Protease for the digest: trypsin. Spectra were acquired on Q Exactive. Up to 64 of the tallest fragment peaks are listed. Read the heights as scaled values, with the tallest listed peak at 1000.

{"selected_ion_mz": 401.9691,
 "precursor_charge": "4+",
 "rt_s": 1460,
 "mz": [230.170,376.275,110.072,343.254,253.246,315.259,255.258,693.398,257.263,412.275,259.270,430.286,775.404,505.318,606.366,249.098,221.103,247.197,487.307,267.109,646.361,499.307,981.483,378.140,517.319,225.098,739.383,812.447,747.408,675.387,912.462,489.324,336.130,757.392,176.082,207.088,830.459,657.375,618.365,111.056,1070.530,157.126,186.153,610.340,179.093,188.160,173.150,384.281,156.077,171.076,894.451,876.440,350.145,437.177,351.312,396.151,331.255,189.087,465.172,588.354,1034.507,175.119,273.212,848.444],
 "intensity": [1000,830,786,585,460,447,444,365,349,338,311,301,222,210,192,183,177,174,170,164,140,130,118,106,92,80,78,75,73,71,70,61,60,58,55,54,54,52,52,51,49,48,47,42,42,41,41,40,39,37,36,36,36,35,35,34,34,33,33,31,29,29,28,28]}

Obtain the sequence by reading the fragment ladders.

The precursor at m/z 401.9691 with charge 4+ has a neutral mass of 1603.847 Da.

y series, C-terminal end first, starting from the mass of water plus a proton (19.018):
y1 376.275: +357.257 = K(+229.16)
y2 505.318: +129.043 = E
y3 606.366: +101.048 = T
y4 693.398: +87.032 = S
y5 830.459: +137.061 = H
Between the last y ion and the whole peptide (MH+): 774.40 = an open gap

We read the b series from the N-terminus, starting from a proton (1.007):
b1 343.254: +342.247 = L/I with the terminal +229.16
b2 430.286: +87.032 = S
b3 517.319: +87.033 = S
b4 646.361: +129.042 = E
b5 775.404: +129.043 = E
b6 912.462: +137.058 = H

Spectrum assigned to (+229.16)-LSSEEHSTEK(+229.16) (calc. 1603.846 Da). Telling L from I takes more than these masses.

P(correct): 99%
Peak labels: 110.072 is immonium H | 171.076 is int. ST-H2O | 189.087 is int. ST | 207.088 is int. HS-H2O | 225.098 is int. HS | 230.170 is intact tag | 249.098 is int. EH-H2O | 267.109 is int. EH | 315.259 is a1 | 343.254 is b1 | 376.275 is y1 | 378.140 is int. EEH-H2O | 396.151 is int. EEH | 412.275 is b2-H2O | 430.286 is b2 | 487.307 is y2-H2O | 489.324 is a3 | 499.307 is b3-H2O | 505.318 is y2 | 517.319 is b3 | 588.354 is y3-H2O | 606.366 is y3 | 618.365 is a4 | 646.361 is b4 | 675.387 is y4-H2O | 693.398 is y4 | 747.408 is a5 | 757.392 is b5-H2O | 775.404 is b5 | 812.447 is y5-H2O | 830.459 is y5 | 894.451 is b6-H2O | 912.462 is b6 | 981.483 is b7-H2O | 1070.530 is y7-H2O